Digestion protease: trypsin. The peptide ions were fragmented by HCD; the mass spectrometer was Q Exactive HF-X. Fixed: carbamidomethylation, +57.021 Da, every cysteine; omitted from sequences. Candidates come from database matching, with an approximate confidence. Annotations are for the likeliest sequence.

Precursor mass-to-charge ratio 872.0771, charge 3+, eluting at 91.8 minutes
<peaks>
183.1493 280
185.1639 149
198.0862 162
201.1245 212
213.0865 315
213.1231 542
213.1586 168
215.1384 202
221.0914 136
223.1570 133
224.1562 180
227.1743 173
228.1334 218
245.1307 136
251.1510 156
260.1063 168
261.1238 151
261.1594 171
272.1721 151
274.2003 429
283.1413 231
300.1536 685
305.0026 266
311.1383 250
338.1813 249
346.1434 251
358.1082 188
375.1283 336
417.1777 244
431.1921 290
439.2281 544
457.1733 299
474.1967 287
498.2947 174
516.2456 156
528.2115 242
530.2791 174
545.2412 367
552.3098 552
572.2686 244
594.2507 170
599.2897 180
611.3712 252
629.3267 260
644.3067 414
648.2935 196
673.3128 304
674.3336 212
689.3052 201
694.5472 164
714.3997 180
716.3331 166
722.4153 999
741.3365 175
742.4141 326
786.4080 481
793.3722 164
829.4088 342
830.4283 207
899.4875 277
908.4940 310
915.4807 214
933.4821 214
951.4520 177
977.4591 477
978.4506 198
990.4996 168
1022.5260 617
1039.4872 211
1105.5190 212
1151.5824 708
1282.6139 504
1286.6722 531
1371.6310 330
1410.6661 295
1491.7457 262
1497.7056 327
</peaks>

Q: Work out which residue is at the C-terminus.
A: R, arginine.

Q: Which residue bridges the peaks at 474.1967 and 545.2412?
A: The two peaks differ by 71.0445; this matches alanine (A), residue mass 71.0371.

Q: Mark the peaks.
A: y2 = 338.1813; y3 = 439.2281; y4 = 552.3098; y6 = 722.4153; y7 = 908.4940; y8 = 1022.5260; y9 = 1151.5824; y10 = 1282.6139; y12 = 1410.6661; y13 = 1497.7056; b3 = 375.1283; b4 = 474.1967; b5 = 545.2412; b6 = 644.3067; y17-NH3++ = 977.4591; b3-NH3 = 358.1082; b4-NH3 = 457.1733; b5-NH3 = 528.2115; int(GAM) = 260.1063; int(DMV) = 346.1434; int(DMVA) = 417.1777

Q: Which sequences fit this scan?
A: QDMVAVPDFNSGAMENWGIITYR, 99%

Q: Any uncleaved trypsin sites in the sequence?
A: Count: 0.